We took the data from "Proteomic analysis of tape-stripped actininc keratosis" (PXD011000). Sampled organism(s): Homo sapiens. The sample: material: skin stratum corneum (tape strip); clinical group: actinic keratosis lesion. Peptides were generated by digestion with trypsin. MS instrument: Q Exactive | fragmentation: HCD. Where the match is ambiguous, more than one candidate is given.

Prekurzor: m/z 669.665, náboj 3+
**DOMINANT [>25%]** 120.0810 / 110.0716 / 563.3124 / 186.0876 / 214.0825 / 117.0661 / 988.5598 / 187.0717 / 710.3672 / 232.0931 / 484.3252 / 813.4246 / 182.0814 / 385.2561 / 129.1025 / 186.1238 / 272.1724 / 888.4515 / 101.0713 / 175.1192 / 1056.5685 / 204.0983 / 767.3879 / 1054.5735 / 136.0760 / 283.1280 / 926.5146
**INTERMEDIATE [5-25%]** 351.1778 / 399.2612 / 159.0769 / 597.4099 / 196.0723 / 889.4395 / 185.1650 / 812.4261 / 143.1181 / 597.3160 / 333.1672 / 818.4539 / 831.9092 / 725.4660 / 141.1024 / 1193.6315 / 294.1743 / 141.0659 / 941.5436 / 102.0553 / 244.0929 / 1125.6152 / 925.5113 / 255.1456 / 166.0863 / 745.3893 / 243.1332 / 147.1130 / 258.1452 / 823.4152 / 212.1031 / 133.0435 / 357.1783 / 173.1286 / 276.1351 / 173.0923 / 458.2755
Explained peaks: H immonium (110.0716); b2-H2O (214.0825); a1 (117.0661); y13 2+ (710.3672); b2 (232.0931); y4 (484.3252); y3 (385.2561); y2 (272.1724); y16 2+ (888.4515); y1 (175.1192); y10 (1056.5685); a2 (204.0983); y14 2+ (767.3879); y5 (597.4099); y11 2+ (597.3160); y15 2+ (831.9092); y7 (725.4660); y11 (1193.6315); y9 (941.5436); E immonium (102.0553); y2-NH3 (255.1456); internal LEN (357.1783)
Plausible peptides:
- [Carbamidomethyl]-SSLENPEHDESGALVLPR (confidence 0.65)